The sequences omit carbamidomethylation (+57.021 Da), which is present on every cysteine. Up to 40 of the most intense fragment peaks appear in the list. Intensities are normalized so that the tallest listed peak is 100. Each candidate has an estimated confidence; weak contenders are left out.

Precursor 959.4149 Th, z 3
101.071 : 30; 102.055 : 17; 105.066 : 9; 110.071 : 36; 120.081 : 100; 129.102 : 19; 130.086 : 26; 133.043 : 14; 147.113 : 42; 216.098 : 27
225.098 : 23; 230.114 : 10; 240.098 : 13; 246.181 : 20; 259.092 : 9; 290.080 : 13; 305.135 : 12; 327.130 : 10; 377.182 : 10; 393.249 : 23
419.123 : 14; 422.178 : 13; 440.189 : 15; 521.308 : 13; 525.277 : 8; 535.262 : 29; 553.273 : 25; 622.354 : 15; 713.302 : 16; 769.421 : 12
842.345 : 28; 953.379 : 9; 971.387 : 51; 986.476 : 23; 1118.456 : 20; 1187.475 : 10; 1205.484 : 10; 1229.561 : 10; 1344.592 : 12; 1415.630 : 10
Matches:
1. HSQSICEEFSQQADNEGCFTQFVK | 99%
PTMs: only the fixed ones
Molecular formula: C121H178N34O44S2
Theoretical neutral mass: 2875.2178 Da
Precursor error: +1.8 ppm
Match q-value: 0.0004
From protein: Pregnancy zone protein (LOC100061763, F6REX3)
Residues: 280-303
Taxon: Equus caballus
Residues whose order the peaks leave open: H1-S2, Q3-S4, N15-E16, G17-C18
Peak annotations:
101.071 : 30 <immonium Q>; 102.055 : 17 <immonium E>; 105.066 : 9 <unassigned>; 110.071 : 36 <immonium H>; 120.081 : 100 <immonium F>; 129.102 : 19 <y1-H2O>; 130.086 : 26 <y1-NH3>; 133.043 : 14 <immonium C(cam)>; 147.113 : 42 <y1>; 216.098 : 27 <internal SQ>
225.098 : 23 <b2>; 230.114 : 10 <internal TQ>; 240.098 : 13 <unassigned>; 246.181 : 20 <y2>; 259.092 : 9 <internal EE>; 290.080 : 13 <internal CE>; 305.135 : 12 <unassigned>; 327.130 : 10 <unassigned>; 377.182 : 10 <internal FTQ>; 393.249 : 23 <y3>
419.123 : 14 <internal CEE>; 422.178 : 13 <b4-H2O>; 440.189 : 15 <b4>; 521.308 : 13 <y4>; 525.277 : 8 <a5>; 535.262 : 29 <b5-H2O>; 553.273 : 25 <b5>; 622.354 : 15 <y5>; 713.302 : 16 <b6>; 769.421 : 12 <y6>
842.345 : 28 <b7>; 953.379 : 9 <b8-H2O>; 971.387 : 51 <b8>; 986.476 : 23 <y8>; 1118.456 : 20 <b9>; 1187.475 : 10 <b10-H2O>; 1205.484 : 10 <b10>; 1229.561 : 10 <y10>; 1344.592 : 12 <y11>; 1415.630 : 10 <y12>

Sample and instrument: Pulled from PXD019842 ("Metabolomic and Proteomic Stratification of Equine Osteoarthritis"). Species sampled: Equus caballus. The sample: material: synovial fluid; extract: ProteoMiner depleted. The proteins had been digested by trypsin. Spectrometer: Q Exactive.